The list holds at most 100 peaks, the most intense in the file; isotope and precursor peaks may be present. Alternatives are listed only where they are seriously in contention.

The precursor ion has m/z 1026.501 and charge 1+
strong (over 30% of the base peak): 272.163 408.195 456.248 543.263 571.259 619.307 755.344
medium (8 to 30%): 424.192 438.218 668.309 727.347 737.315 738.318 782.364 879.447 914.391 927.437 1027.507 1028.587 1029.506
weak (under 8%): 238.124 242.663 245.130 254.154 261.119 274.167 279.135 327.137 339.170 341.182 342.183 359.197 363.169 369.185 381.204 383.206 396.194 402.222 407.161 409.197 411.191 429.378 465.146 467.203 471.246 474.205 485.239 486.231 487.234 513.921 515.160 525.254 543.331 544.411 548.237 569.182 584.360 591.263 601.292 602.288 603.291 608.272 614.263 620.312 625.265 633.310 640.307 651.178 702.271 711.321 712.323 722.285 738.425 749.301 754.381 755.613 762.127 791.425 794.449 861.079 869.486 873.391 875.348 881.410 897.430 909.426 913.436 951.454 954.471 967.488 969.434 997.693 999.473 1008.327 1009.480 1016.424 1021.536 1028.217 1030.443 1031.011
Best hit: FPYYPSPGV, probability 99%
Mods: none
Formula: C52H67N9O13
Share of listed intensity explained: 60%
Bonds covered: 7 of 8
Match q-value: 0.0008
Protein match: Heterochromatin protein 1-binding protein 3 (HP1BP3, Q5SSJ5)
Protein positions: 413-421
Protein's organism: Homo sapiens
Measured neutral mass: 1025.494 Da
Residues whose order the peaks leave open: P7-G8
Labelled peaks: 456.248 -> y5 | 571.259 -> b4 | 619.307 -> y6 | 755.344 -> b6 | 272.163 -> y3 | 543.263 -> a4 | 408.195 -> b3 | 668.309 -> b5 | 782.364 -> y7 | 727.347 -> a6 | 424.192 -> internal PYY | 879.447 -> y8 | 608.272 -> internal PYYPS | 359.197 -> y4 | 1009.480 -> p-NH3 | 341.182 -> y4-H2O | 909.426 -> b8 | 620.312 -> y6+i | 254.154 -> y3-H2O | 601.292 -> y6-H2O | 327.137 -> internal YY | 339.170 -> internal PSPG | 245.130 -> b2 | 409.197 -> b3+i

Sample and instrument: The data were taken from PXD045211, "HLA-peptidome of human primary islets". Derived from Homo sapiens. Recorded for this sample: material: pancreatic islets; clinical group: non-diabetic donor; treatment: none (untreated); extract: HLA class I-bound peptides (W6/32 immunoprecipitation). No enzymatic digestion preceded the measurement of these peptides. Spectrometer: timsTOF SCP.